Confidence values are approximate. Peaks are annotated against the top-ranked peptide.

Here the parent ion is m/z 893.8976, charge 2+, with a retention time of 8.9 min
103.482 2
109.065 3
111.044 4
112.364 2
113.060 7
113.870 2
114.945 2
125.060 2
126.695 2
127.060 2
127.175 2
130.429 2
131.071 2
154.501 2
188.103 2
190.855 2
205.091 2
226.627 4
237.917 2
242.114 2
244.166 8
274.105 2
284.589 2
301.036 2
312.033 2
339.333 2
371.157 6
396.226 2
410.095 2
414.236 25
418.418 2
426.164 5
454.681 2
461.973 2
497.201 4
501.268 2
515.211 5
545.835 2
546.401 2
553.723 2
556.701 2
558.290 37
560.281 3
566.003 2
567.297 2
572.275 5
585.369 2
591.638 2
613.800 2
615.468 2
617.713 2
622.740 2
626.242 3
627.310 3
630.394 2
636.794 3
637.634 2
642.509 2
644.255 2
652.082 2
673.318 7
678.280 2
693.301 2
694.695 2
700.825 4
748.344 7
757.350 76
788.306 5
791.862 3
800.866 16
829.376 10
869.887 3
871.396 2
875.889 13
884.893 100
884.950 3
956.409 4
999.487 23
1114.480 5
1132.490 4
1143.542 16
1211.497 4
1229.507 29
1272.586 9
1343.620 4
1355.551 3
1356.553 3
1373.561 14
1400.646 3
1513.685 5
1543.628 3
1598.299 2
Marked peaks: {"y2": 244.166, "y4": 414.236, "y5": 501.268, "y6": 558.290, "y7": 673.318, "y10": 999.487, "y12": 1143.542, "y12++": 572.275, "y13": 1272.586, "y13++": 636.794, "y14": 1343.620, "y15": 1400.646, "y15++": 700.825, "y16": 1513.685, "y16++": 757.350, "y17++": 800.866, "y18++": 829.376, "b3": 274.105, "b6": 515.211, "b7": 644.255, "b9": 788.306, "b12": 1114.480, "b13": 1229.507, "b15": 1373.561, "b17": 1543.628, "y4-H2O": 396.226, "y16-H2O++": 748.344, "y17-H2O++": 791.862, "b5-H2O": 426.164, "b6-H2O": 497.201, "b7-H2O": 626.242, "b13-H2O": 1211.497, "b15-H2O": 1355.551, "b15-H2O++": 678.280, "precursor-H2O++": 884.893, "int. P[Oxidation]GA": 242.114, "int. P[Oxidation]GAE": 371.157, "b15-H2O 13C": 1356.553}
Peptide call: EGSP[Oxidation]GAEGSP[Oxidation]GRDGSP[Oxidation]GPK
Posterior probability: 0.75

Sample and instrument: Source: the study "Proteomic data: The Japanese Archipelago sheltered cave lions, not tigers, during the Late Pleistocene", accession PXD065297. Sample details: organism: Panthera tigris; material: bone; setting: modern museum specimen; extract: ammonium bicarbonate extraction, trypsin digestion. Digestion enzyme: trypsin. Instrument: Orbitrap Exploris 480, HCD.